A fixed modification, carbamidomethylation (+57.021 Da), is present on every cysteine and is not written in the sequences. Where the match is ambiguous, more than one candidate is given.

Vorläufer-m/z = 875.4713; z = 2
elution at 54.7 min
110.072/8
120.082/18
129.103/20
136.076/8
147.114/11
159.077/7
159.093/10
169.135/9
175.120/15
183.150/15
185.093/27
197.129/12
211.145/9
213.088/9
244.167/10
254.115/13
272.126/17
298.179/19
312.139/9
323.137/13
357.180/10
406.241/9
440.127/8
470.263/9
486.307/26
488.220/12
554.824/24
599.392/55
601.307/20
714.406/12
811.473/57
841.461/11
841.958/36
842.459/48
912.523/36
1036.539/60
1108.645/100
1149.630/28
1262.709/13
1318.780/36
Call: (ac)-AASCPLPVTPDLPTLR (99%)
Mods: acetylation on the N-terminus | Species: Homo sapiens | Order not fixed by the main ion series: A1-A2, P5-L6, P7-V8, P10-D11, P13-L15
Peak annotations: 159.077 (internal AS); 169.135 (internal PV-CO); 175.120 (y1); 183.150 (internal PL-CO); 185.093 (b2); 197.129 (internal PV); 211.145 (internal PL); 213.088 (internal PD); 254.115 (b3-H2O); 272.126 (b3); 298.179 (internal PVT); 486.307 (y4); 554.824 (y10++); 599.392 (y5); 811.473 (y7); 912.523 (y8); 1108.645 (y10); 1318.780 (y12)

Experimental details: The biological material was derived from Homo sapiens. The sample was digested using trypsin. The fragments were produced by HCD.